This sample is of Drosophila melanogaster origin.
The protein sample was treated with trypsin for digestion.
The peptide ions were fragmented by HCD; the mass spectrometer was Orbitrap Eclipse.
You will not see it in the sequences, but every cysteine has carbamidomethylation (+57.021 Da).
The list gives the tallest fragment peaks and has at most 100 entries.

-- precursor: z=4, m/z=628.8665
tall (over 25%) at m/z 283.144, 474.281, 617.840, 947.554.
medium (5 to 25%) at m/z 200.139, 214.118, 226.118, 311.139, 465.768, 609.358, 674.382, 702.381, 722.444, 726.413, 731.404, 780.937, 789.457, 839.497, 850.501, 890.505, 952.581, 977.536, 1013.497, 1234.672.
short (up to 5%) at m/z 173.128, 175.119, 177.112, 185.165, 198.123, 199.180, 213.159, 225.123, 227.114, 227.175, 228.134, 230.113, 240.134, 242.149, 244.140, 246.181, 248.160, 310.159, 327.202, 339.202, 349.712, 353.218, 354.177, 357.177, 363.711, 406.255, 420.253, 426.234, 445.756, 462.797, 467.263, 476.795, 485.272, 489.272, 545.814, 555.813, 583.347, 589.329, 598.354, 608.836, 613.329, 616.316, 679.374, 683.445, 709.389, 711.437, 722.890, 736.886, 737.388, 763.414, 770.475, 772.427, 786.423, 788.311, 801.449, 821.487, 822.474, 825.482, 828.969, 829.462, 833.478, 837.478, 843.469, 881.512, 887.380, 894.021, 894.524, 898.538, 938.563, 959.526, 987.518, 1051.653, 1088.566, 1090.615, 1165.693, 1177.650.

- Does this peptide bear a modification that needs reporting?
  No reportable modification.

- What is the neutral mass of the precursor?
  Mass (neutral) 2511.437 Da, computed as (m/z − 1.00728) × 4.

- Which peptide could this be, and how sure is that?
  LQKNEILLVNIGSLSTGGRISATK
Certainty: secure

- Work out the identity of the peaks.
  177.112 (b3-NH3 2+), 225.123 (b2-NH3), 242.149 (b2), 248.160 (y2), 327.202 (LVN internal), 353.218 (b3-NH3), 357.177 (NEI internal), 363.711 (b6 2+), 420.253 (b7 2+), 445.756 (y9 2+), 467.263 (b4-NH3), 476.795 (b8 2+), 485.272 (KNEI internal), 489.272 (y10 2+), 545.814 (y11 2+), 583.347 (b10 2+), 589.329 (y12 2+), 608.836 (y13-H2O 2+), 613.329 (b5), 617.840 (y13 2+), 674.382 (y14 2+), 709.389 (b6-NH3), 722.890 (y15-NH3 2+), 726.413 (b6), 731.404 (y15 2+), 772.427 (y8-NH3), 780.937 (y16 2+), 789.457 (y8), 821.487 (b7-H2O), 822.474 (b7-NH3), 828.969 (y17-NH3 2+), 837.478 (y17 2+), 839.497 (b7), 890.505 (y9), 894.021 (y18 2+), 894.524 (y18 2+ 13C), 952.581 (b8), 959.526 (y10-H2O), 977.536 (y10), 1051.653 (b9), 1090.615 (y11), 1165.693 (b10), 1177.650 (y12), 1234.672 (y13)
Probable second peptide in the scan: FYPQLSYLVK (2+), giving 246.181 (y2), 311.139 (b2), 609.358 (y5), 722.444 (y6), 850.501 (y7), 947.554 (y8)